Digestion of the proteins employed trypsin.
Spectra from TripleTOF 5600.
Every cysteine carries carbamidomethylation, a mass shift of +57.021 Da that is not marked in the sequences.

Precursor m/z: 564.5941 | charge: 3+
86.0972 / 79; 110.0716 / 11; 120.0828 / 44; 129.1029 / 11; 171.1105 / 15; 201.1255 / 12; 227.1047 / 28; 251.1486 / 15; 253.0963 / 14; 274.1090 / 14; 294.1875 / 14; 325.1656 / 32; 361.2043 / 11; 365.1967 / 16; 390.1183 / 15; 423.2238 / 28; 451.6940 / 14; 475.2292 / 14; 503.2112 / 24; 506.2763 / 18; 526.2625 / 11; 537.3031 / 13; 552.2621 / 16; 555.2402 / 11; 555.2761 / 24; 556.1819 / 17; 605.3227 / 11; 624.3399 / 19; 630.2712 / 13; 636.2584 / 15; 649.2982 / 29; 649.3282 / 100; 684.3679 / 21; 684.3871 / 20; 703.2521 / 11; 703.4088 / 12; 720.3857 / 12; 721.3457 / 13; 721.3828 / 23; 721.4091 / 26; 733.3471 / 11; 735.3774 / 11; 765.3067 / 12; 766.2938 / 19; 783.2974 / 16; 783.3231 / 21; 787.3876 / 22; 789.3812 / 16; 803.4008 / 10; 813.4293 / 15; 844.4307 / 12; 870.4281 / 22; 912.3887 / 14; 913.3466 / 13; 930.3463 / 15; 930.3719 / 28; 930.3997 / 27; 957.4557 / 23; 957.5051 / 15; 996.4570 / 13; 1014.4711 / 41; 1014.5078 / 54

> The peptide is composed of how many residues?
Peptide length = 13 residues.

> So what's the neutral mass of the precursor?
1690.760 Da, which is the difference m/z − 1.00728 multiplied by 3.

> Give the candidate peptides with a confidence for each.
1) QVHCEEFIPEFEK [99%]

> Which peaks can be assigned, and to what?
86.10 (immonium L/I), 110.07 (immonium H), 120.08 (immonium F), 129.10 (y1-H2O), 325.17 (y5++), 365.20 (b3), 423.22 (y3), 503.21 (PEFE internal), 552.26 (y4), 556.18 (HCEE internal), 636.26 (b5-H2O), 649.33 (y5), 765.31 (b6-H2O), 766.29 (b6-NH3), 783.30 (b6), 913.35 (b7-NH3), 930.37 (b7)

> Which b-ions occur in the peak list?
b3, b6 and b7.

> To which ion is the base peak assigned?
m/z 649.3282 is assigned as y5, that is, the last 5 residues (PEFEK), charge 1+.

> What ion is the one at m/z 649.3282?
m/z 649.3282, ion y5, the last 5 residues (PEFEK), charge 1+.